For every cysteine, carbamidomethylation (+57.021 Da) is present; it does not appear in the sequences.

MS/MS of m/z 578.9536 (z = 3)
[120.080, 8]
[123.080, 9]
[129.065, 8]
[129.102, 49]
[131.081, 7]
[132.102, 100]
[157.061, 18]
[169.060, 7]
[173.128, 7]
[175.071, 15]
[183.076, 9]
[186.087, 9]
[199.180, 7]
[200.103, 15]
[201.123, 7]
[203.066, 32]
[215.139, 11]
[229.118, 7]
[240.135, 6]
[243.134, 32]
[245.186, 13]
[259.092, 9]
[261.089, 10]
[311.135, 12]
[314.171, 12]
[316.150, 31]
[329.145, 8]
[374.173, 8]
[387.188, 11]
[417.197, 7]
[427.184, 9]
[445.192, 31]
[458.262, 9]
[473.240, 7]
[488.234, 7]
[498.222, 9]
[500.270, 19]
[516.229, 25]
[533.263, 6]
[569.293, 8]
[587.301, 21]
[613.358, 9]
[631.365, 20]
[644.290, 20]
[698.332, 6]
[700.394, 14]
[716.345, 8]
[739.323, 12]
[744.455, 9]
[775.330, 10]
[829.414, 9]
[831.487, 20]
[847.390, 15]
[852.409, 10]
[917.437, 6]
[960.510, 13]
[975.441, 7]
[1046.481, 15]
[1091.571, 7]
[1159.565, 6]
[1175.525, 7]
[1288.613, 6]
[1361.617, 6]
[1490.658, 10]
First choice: SDLEAQMESLKEELL
Confidence in the match: very strong, 99%
PTMs: none
Chemical formula: C73H123N17O29S
Theoretical neutral mass: 1733.8393 Da
Error: -0.2 ppm
Cleavages seen: 12 of 14
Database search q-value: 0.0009
Protein match: Keratin, type I cuticular Ha3-II (KRT33B, Q14525)
Neutral mass: 1733.839 Da
Peptide ends: one end was not made by the enzyme
Stretches of unproven order: S1-D2, K11-E12
Explained peaks: 132.102 = y(1), 173.128 = int. SL-CO, 175.071 = a(2), 200.103 = int. AQ, 201.123 = int. SL, 203.066 = b(2), 215.139 = int. LE-CO, 229.118 = int. DL, 243.134 = int. LE, 245.186 = y(2), 259.092 = int. EE, 261.089 = int. ME, 311.135 = int. EAQ-H2O, 314.171 = int. LEA, 316.150 = b(3), 329.145 = int. EAQ, 387.188 = int. KEE, 417.197 = a(4), 427.184 = b(4)-H2O, 445.192 = b(4), 458.262 = int. ESLK, 488.234 = a(5), 498.222 = b(5)-H2O, 500.270 = int. LKEE, 516.229 = b(5), 613.358 = y(5)-H2O, 631.365 = y(5), 644.290 = b(6), 744.455 = y(6), 775.330 = b(7), 831.487 = y(7), 1091.571 = y(9), 1361.617 = b(12), 1490.658 = b(13)

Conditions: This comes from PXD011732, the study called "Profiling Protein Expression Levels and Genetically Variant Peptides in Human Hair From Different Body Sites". Species of origin: Homo sapiens. Proteins were proteolysed with trypsin. Precursors were fragmented using HCD; instrument: Q Exactive.